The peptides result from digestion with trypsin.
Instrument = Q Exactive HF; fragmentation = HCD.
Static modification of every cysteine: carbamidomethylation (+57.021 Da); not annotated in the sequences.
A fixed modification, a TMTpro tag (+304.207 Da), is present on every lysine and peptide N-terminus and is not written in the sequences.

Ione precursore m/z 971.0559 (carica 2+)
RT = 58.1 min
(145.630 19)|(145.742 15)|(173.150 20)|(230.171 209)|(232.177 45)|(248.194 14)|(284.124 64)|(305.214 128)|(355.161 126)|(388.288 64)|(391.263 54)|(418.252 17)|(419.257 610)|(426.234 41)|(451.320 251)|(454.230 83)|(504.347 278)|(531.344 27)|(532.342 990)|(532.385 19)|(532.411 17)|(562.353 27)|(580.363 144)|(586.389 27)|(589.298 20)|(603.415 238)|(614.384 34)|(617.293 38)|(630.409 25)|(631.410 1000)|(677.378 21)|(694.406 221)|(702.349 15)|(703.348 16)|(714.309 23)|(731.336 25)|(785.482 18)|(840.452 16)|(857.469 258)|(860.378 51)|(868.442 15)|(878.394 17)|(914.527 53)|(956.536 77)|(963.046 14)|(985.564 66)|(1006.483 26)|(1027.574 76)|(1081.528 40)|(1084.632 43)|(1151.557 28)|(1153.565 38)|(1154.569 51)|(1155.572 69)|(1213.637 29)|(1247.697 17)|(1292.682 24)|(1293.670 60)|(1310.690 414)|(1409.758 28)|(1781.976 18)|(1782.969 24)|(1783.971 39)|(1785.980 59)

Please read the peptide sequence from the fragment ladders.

The precursor ion at m/z 971.0559 carries charge 2+, so its neutral mass is 1940.097 Da.

y-ion ladder, read starting at the C-terminus, from H2O plus a proton (19.018):
y1 451.320: +432.302 = K(+304.21)
y2 580.363: +129.043 = E
y3 694.406: +114.043 = N
y4 857.469: +163.063 = Y
y5 956.536: +99.067 = V
y6 1027.574: +71.038 = A
y(n) 1213.637: +186.063 = a gap that fits W, or A + D, or E + G (order open)
y(n) 1310.690: +97.053 = P
y(n) 1409.758: +99.068 = V
From the final y ion to the whole peptide (MH+): 531.35 = a gap that fits A + R, or L/I + N, or Q + V, after taking off the terminal +304.21 (order open)

b ions read from the N-terminal end; the starting point is a proton (1.007):
b1 419.257: +418.250 = N with the terminal +304.21
b2 532.342: +113.085 = L/I
b3 631.410: +99.068 = V
b5 785.482: +154.072 = a gap that fits G + P (order open)
b6 914.527: +129.045 = E
b7 985.564: +71.037 = A
b8 1084.632: +99.068 = V
b9 1247.697: +163.065 = Y
Subtracting water and the last b ion from MH+: 675.40 = a stretch that the mass alone does not identify

Between the cleavages of b 785.482 and y 1213.637, by the precursor mass: 57.01 = G

Peptide match NLVPGEAVYNEK; calc. mass 1940.086 Da. Telling L from I takes more than these masses.

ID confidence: 0.99
Assignments:
284.124 int(PGE)
305.214 tag ion
355.161 int(PGEA)
391.263 a1
419.257 b1
451.320 y1
454.230 int(PGEAV)
504.347 a2
532.342 b2
562.353 y2-18
580.363 y2
603.415 a3
614.384 b3-17
617.293 int(PGEAVY)
631.410 b3
677.378 y3-17
694.406 y3
785.482 b5
857.469 y4
914.527 b6
956.536 y5
985.564 b7
1027.574 y6
1084.632 b8
1213.637 y8
1247.697 b9
1292.682 y9-18
1293.670 y9-17
1310.690 y9
1409.758 y10